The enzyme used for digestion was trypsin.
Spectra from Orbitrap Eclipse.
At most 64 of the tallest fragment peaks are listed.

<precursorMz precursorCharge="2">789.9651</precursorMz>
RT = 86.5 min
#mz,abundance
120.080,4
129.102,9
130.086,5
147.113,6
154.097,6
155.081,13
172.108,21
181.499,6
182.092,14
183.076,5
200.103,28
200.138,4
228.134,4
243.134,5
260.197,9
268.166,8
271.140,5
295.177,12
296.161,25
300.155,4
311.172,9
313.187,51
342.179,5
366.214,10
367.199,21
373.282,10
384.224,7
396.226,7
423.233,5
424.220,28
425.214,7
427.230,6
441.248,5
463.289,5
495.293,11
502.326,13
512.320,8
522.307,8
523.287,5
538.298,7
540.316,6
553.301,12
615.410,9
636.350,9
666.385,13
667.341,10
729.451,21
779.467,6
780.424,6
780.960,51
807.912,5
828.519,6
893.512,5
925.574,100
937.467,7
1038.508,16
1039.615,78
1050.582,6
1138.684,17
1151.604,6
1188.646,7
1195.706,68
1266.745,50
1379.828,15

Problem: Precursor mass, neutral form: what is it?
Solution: 1577.916 Da. Working: subtract the proton mass 1.00728 from the m/z, then multiply by 2.

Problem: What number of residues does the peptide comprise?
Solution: 15 amino acid residues.

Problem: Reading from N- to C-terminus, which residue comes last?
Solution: K, lysine.

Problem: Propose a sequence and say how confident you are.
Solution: QALAGVNPVNIELLK - 99%

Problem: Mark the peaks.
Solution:
147.11: y1
260.20: y2
373.28: y3
502.33: y4
615.41: y5
729.45: y6
828.52: y7
925.57: y8
463.29: y8 2+
1039.62: y9
1138.68: y10
1195.71: y11
1266.75: y12
1379.83: y13
200.10: b2
313.19: b3
384.22: b4
441.25: b5
540.32: b6
129.10: y1-H2O
130.09: y1-NH3
182.09: b2-H2O
183.08: b2-NH3
295.18: b3-H2O
296.16: b3-NH3
366.21: b4-H2O
367.20: b4-NH3
423.23: b5-H2O
424.22: b5-NH3
522.31: b6-H2O
523.29: b6-NH3
636.35: b7-H2O
1188.65: b12-H2O
172.11: a2
512.32: a6
780.96: precursor-H2O 2+
200.14: internal NI-CO
228.13: internal NI
243.13: internal IE
271.14: internal GVN
311.17: internal VNP
342.18: internal AGVN
425.21: internal NPVN
553.30: internal PVNIE
666.39: internal PVNIEL

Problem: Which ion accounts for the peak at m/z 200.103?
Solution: m/z 200.103 is assigned as b2, that is, the first 2 residues (QA), charge 1+.

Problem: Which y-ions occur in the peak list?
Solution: y1, y2, y3, y4, y5, y6, y7, y8, y9, y10, y11, y12 and y13.

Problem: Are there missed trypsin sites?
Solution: Count: 0.

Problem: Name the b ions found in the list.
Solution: b2, b3, b4, b5 and b6.